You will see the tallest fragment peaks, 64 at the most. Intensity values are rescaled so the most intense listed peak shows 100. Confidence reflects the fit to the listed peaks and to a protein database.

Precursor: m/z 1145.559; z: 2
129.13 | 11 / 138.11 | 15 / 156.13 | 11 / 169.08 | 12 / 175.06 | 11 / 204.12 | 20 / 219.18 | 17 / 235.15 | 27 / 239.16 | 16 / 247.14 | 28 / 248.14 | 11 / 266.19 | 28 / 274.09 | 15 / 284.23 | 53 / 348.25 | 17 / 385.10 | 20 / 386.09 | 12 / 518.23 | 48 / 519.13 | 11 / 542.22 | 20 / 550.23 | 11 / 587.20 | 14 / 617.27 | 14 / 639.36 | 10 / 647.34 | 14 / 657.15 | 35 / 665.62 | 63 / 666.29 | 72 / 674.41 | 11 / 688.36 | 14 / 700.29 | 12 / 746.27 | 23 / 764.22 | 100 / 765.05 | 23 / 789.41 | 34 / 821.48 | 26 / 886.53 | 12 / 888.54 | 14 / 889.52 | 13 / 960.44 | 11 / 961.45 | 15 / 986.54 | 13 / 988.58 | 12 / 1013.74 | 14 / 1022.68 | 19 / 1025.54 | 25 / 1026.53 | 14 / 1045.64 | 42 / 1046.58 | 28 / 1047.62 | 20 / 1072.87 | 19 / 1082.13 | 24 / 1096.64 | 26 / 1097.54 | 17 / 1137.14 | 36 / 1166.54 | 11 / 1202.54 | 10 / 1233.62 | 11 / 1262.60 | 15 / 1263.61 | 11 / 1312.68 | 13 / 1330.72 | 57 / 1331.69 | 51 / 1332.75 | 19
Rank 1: VFTGDEDPVPHAHVTTTTTHK - 0.99
Modifications: none
Formula: C100H152N28O34
Theoretical neutral mass: 2289.1026 Da
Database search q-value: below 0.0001
Protein: Serine hydroxymethyltransferase (glyA, A0R2V7)
Position in protein: 271-291
Protein's organism: Mycolicibacterium smegmatis
Measured neutral mass: 2289.103 Da
Residues the ladder does not order: V1-F2, G4-E6, P8-V9, H20-K21
Explained peaks:
ion	m/z
b_7+	764.22
y_12++	666.29
y_12+	1330.72
y_2+	284.23
y_12+ isotope	1331.69
y_7+	789.41
y_2-H2O+	266.19
b_2+	247.14
y_15++	821.48
y_10+	1096.64
y_9+	1025.54
b_7-H2O+	746.27
b_7+ isotope	765.05
y_3+	385.10
y_19++	1022.68
y_10+ isotope	1097.54
a_2+	219.18
b_3+	348.25
y_6+	688.36
y_5+	587.20
y_9+ isotope	1026.53
y_11++	617.27
y_8+	888.54
y_12-H2O+	1312.68
y_11+	1233.62
y_1-H2O+	129.13
b_9+	960.44
a_11+	1166.54

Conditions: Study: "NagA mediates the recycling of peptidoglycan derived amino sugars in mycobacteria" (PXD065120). Species of origin: Mycolicibacterium smegmatis. Digested with trypsin. The data come from Orbitrap Fusion. Fragment masses are of low resolution, good to about 0.5 m/z.